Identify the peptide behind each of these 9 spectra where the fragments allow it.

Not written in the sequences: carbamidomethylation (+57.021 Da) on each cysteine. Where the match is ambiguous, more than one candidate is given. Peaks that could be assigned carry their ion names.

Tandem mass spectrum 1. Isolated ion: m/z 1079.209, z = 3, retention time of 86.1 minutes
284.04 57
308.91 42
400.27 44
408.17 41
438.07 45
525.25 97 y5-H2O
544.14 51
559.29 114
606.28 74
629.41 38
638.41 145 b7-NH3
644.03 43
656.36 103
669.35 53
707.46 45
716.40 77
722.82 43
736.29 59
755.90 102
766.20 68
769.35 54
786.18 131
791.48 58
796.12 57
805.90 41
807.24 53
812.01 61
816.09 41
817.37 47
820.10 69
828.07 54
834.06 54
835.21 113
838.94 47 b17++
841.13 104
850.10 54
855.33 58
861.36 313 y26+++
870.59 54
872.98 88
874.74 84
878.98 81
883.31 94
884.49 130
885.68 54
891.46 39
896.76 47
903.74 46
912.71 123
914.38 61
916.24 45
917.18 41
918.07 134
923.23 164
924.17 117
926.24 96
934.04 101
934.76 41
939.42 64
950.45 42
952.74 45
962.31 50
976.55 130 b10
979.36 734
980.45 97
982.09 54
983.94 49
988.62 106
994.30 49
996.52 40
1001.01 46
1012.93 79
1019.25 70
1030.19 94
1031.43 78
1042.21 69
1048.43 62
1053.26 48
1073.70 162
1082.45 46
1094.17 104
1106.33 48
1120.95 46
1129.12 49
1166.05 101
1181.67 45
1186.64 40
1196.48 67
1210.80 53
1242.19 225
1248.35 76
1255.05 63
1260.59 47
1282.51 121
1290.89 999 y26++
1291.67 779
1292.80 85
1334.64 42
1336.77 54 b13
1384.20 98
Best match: AAARIGDLAHLSCAAPTQDVSSSAGSTPTAVPR - 30%
Neutral mass: 3234.605 Da

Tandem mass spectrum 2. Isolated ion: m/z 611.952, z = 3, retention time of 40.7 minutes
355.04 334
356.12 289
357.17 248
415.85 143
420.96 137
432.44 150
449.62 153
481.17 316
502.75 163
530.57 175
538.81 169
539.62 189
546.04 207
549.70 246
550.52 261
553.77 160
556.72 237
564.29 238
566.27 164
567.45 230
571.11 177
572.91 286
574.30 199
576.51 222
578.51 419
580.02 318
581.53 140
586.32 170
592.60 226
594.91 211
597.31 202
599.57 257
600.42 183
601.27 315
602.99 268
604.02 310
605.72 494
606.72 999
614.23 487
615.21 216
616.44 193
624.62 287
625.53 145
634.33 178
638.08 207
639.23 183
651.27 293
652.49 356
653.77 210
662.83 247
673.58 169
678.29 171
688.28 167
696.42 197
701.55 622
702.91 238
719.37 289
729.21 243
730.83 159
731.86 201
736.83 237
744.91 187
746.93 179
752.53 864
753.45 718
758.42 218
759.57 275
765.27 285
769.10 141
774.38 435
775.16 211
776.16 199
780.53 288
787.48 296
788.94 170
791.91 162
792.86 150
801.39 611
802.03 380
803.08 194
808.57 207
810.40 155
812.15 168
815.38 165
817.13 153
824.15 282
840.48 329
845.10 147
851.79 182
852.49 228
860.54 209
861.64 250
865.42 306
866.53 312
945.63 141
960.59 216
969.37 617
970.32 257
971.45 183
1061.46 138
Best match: unassigned
Neutral mass: 1832.834 Da

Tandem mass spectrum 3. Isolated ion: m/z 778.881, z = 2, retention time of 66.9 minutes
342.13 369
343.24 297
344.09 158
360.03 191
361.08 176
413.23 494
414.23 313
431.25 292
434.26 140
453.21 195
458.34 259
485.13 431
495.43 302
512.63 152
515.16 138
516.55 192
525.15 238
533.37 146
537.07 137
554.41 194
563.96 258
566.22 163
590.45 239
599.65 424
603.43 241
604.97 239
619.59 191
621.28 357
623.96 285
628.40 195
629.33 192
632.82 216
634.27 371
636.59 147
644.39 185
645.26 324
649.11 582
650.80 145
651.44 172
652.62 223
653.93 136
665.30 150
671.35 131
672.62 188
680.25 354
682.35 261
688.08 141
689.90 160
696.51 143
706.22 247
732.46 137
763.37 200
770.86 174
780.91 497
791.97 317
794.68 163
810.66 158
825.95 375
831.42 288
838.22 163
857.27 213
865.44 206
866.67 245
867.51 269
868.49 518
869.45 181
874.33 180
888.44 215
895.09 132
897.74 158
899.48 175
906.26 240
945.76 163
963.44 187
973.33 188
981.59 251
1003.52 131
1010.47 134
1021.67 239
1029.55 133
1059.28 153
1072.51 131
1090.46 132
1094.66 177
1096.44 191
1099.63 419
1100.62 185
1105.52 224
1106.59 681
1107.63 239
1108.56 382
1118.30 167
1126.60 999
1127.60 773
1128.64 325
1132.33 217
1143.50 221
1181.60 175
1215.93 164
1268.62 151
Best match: not identified
Neutral mass: 1555.747 Da

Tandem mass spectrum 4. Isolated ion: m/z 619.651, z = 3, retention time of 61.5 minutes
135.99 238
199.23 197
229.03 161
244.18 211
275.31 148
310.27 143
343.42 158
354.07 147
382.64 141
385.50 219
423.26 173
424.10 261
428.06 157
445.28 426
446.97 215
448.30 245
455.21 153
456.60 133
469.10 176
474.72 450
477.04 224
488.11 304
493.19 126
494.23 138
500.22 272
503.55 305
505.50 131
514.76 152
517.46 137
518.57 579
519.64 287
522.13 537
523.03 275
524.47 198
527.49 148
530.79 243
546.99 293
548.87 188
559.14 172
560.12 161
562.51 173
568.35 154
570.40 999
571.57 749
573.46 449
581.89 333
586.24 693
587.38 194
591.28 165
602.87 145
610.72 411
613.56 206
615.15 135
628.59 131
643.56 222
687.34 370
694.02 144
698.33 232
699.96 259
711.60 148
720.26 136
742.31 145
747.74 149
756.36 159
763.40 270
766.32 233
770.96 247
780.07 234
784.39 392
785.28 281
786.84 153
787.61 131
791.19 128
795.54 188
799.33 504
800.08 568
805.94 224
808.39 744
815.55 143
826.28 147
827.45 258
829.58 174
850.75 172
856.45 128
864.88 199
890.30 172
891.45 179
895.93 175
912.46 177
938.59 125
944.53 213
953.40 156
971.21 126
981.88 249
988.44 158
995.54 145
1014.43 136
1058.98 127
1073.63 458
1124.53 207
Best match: no reliable match
Neutral mass: 1855.931 Da

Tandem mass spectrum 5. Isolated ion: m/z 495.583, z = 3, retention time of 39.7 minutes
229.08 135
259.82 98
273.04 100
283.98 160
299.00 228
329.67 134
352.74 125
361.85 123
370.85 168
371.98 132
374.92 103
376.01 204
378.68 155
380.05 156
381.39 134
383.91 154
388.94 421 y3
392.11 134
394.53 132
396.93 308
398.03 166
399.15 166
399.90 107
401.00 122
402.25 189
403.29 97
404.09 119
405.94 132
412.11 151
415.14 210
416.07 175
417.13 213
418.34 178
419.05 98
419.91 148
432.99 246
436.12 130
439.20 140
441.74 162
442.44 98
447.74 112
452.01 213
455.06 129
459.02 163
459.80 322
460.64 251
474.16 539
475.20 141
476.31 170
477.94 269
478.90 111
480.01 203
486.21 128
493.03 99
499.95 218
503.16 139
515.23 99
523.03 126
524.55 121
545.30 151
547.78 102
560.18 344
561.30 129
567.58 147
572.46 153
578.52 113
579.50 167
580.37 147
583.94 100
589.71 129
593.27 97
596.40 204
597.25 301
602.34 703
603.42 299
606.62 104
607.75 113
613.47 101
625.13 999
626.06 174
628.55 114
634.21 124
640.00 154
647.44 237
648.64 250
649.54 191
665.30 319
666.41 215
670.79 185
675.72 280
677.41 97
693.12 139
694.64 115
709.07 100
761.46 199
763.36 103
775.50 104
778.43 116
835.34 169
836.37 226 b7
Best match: QLRYSGMMETIR - 30%
Neutral mass: 1483.727 Da

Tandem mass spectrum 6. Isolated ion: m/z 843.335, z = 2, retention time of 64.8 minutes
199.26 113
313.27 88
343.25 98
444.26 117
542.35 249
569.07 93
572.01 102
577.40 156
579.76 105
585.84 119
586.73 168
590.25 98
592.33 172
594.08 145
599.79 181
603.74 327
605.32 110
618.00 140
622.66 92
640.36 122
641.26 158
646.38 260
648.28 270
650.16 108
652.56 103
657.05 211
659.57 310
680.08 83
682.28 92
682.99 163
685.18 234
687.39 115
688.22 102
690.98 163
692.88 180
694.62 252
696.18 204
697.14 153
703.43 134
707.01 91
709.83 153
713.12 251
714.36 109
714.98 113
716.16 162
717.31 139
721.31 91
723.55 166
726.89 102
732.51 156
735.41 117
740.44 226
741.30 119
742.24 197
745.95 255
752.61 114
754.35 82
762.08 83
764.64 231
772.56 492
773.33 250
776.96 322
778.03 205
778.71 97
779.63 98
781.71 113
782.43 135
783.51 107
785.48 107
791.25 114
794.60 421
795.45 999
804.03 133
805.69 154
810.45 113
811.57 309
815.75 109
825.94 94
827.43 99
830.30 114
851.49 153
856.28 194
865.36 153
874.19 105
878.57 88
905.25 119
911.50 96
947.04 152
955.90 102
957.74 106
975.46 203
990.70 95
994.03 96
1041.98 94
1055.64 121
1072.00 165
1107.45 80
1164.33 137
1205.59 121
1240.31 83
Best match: not identified
Neutral mass: 1684.655 Da

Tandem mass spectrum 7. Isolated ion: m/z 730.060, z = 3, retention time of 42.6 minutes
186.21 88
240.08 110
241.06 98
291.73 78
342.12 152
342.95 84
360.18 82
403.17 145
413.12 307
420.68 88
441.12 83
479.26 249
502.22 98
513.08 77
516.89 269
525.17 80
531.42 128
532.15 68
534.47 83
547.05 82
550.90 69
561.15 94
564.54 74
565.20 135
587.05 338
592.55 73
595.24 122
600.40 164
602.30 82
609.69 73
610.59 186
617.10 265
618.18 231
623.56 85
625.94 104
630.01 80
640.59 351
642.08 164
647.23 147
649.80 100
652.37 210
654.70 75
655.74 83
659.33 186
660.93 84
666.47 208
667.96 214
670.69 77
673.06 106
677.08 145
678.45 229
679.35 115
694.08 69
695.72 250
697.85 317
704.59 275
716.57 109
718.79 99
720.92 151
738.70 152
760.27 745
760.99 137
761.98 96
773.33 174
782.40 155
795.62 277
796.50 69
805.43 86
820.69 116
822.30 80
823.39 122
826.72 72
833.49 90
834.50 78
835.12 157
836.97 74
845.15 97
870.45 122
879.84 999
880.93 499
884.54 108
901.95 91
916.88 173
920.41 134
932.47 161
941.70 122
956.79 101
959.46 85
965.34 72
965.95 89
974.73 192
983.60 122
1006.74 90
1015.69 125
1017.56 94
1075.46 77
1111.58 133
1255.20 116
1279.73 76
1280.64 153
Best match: unassigned
Neutral mass: 2187.158 Da

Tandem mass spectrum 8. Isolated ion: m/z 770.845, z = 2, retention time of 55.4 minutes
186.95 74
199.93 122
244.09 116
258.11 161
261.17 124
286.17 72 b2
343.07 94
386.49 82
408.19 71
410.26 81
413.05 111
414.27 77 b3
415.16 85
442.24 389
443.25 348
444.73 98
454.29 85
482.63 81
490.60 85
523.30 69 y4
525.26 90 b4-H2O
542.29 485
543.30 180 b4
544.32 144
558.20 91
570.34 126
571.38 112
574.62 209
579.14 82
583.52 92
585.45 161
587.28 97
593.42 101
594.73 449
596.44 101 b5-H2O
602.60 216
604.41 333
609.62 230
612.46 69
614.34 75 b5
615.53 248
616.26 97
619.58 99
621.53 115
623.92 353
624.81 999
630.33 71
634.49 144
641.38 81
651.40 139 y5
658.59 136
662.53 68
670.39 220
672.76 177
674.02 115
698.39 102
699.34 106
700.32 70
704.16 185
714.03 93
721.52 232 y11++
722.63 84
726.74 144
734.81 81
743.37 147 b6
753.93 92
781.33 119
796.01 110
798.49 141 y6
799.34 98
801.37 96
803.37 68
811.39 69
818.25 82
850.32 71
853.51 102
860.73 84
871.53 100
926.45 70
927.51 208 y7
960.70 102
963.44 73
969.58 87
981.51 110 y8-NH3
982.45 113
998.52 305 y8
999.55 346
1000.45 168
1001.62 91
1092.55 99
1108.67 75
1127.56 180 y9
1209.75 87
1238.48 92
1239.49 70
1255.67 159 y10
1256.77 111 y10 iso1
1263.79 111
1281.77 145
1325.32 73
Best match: VWQEAEFQNM[Oxidation]SR - 95%
Explained intensity: 17%
Neutral mass: 1539.675 Da

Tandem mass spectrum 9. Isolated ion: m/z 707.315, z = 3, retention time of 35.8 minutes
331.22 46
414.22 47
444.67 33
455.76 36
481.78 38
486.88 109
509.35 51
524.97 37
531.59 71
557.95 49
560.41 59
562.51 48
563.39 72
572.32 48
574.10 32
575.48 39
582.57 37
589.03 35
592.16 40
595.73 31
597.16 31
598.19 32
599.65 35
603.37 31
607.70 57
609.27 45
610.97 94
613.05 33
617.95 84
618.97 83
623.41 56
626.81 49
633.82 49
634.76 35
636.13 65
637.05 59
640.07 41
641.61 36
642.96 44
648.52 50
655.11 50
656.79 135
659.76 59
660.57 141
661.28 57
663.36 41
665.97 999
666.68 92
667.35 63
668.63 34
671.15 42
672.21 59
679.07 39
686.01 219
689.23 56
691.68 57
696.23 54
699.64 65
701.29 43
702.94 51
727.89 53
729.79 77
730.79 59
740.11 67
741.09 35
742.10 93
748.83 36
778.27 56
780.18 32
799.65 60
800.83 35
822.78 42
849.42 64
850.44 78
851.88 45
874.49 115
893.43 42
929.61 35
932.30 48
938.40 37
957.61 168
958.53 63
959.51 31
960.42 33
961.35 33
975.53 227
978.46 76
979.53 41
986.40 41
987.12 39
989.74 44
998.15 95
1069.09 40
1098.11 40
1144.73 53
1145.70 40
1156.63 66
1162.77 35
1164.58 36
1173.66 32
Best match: no confident match
Neutral mass: 2118.923 Da

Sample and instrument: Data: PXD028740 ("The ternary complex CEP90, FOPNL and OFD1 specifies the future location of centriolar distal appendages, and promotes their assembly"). This one is from Homo sapiens. Sample details: strain: HEK293 Flp-In T-REx; material: centrosome-nucleus complexes; extract: streptavidin pull-down (BioID). The protease here was trypsin. Instrument: Orbitrap Fusion; fragmentation: CID. Fragment tolerance: 0.5 m/z.